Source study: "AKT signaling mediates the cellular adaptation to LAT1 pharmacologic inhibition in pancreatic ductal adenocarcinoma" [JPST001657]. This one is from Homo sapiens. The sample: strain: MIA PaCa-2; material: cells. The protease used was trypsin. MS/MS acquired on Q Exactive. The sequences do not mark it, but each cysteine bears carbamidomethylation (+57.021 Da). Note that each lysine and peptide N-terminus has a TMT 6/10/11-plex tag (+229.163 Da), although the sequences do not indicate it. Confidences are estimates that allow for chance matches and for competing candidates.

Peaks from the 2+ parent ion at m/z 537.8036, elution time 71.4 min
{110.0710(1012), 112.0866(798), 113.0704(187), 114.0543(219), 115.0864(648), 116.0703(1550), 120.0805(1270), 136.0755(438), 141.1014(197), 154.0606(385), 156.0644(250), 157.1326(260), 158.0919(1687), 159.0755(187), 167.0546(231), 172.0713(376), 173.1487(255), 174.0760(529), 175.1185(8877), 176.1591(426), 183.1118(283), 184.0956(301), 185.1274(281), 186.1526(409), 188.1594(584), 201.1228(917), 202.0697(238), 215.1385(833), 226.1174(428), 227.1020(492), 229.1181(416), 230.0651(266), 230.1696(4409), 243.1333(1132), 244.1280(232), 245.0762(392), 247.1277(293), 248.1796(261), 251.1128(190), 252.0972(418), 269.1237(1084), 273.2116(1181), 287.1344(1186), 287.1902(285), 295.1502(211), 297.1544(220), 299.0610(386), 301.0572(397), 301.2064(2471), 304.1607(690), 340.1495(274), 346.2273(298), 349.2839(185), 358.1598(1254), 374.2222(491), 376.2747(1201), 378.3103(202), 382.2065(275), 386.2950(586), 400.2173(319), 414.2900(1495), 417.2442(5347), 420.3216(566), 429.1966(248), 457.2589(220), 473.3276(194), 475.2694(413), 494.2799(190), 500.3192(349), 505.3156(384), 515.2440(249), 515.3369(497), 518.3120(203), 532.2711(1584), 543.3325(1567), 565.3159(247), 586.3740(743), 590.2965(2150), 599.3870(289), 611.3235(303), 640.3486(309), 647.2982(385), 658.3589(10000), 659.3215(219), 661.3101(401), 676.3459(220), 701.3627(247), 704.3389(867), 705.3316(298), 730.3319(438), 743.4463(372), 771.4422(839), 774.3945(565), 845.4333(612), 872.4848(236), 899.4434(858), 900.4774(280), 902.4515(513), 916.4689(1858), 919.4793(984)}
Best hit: ALEDLER (more likely than not, 65%); or ALEDIER (less likely, 35%)
I/L variants: identical fragment masses.
Precursor neutral mass: 1073.593 Da
Matched peaks for the first candidate:
112.0866	immonium R-NH3
158.0919	y1-NH3
175.1185	y1
201.1228	internal DL-CO
215.1385	internal LE-CO
229.1181	internal DL
230.1696	whole tag
243.1333	internal LE
245.0762	internal ED
273.2116	a1
287.1344	y2-NH3
301.2064	b1
304.1607	y2
340.1495	internal LED-H2O
358.1598	internal LED
386.2950	a2
400.2173	y3-NH3
414.2900	b2
417.2442	y3
515.2440	y4-NH3
515.3369	a3
532.2711	y4
543.3325	b3
640.3486	b4-H2O
658.3589	b4
661.3101	y5
743.4463	a5
771.4422	b5
774.3945	y6
872.4848	a6
900.4774	b6